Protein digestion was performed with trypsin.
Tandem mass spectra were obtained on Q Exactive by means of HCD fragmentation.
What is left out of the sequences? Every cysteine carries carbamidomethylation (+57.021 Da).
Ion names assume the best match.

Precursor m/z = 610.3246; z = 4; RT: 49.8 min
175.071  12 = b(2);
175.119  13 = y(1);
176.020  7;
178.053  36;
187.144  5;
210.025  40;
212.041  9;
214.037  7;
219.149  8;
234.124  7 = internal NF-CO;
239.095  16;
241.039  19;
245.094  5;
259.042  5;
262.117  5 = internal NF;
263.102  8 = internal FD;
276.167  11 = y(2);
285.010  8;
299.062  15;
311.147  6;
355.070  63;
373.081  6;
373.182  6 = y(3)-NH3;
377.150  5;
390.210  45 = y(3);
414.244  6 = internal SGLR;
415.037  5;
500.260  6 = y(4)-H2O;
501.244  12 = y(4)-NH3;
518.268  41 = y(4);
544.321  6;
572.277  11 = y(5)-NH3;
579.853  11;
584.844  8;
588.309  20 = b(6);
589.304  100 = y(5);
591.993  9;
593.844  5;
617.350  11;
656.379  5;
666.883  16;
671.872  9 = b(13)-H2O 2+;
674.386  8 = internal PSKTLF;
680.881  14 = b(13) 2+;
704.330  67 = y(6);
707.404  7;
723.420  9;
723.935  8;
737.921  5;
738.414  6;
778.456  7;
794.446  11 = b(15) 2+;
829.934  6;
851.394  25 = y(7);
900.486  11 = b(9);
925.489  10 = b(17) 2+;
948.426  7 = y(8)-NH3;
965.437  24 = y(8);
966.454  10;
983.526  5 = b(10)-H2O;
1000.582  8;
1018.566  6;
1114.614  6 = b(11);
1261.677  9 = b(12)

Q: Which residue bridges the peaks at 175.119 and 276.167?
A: The step is 101.048; threonine (T) has residue mass 101.048 and matches it.

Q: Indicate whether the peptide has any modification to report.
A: None to report.

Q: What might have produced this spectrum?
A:
1. SSSGLRPSKTLFVINFDAQNTR	0.99

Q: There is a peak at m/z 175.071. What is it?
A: What appears at m/z 175.071 is b(2), namely the first 2 residues (SS), charge 1+.

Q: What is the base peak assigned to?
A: m/z 589.304 is identified as y(5), representing the last 5 residues (AQNTR), charge 1+.

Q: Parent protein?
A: Serine/arginine-rich splicing factor RS41 (RS41, P92966), residues 88 to 109; the same sequence is also encoded elsewhere (other genes: 2).

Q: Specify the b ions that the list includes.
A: b2, b6, b9, b11, b12, b13, b15 and b17.